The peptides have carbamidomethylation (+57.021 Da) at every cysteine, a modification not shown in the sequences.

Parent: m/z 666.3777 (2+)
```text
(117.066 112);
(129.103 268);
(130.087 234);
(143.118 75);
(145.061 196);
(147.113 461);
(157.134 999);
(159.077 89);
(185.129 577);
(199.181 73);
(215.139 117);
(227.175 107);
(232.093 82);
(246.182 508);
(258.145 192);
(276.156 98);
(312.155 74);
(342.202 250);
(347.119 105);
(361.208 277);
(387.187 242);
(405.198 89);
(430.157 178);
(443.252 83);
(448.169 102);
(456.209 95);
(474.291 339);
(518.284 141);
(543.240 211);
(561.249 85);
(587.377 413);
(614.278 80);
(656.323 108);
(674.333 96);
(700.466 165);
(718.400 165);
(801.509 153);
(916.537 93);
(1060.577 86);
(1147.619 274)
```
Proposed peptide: LASGSDTILLDVK (0.99)
Formula: C58H102N14O21
Theoretical neutral mass: 1330.7344 Da
Explained intensity: 71%
Bonds covered: 9 of 12
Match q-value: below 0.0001
Source protein: thymidine phosphorylase (FUT82_12420, A0AAE6IV10)
Protein positions: 189-201
Residues the ladder does not order: L1-A2, S3-S5
Ion assignments: 147.11 = y1 | 246.18 = y2 | 361.21 = y3 | 474.29 = y4 | 587.38 = y5 | 700.47 = y6 | 801.51 = y7 | 916.54 = y8 | 1147.62 = y11 | 185.13 = b2 | 129.10 = y1-H2O | 130.09 = y1-NH3 | 614.28 = b7-H2O | 157.13 = a2 | 159.08 = internal AS | 199.18 = internal IL-CO | 215.14 = internal TI | 227.18 = internal IL | 232.09 = internal SGS | 342.20 = internal LLD | 347.12 = internal SGSD | 443.25 = internal DTIL
Probably co-isolated: SGIENLSLIEEK (2+, m/z 666.36): 145.06 = b2 | 258.15 = b3 | 276.16 = y2 | 387.19 = b4 | 405.20 = y3 | 518.28 = y4 | 718.40 = y6

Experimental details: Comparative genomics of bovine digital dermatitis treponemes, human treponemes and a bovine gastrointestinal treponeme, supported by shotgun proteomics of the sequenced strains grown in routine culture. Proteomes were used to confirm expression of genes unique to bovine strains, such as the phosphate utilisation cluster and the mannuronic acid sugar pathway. Conditions of this sample: material: cell pellet. The proteins were cleaved with trypsin. Instrument for these spectra: Q Exactive.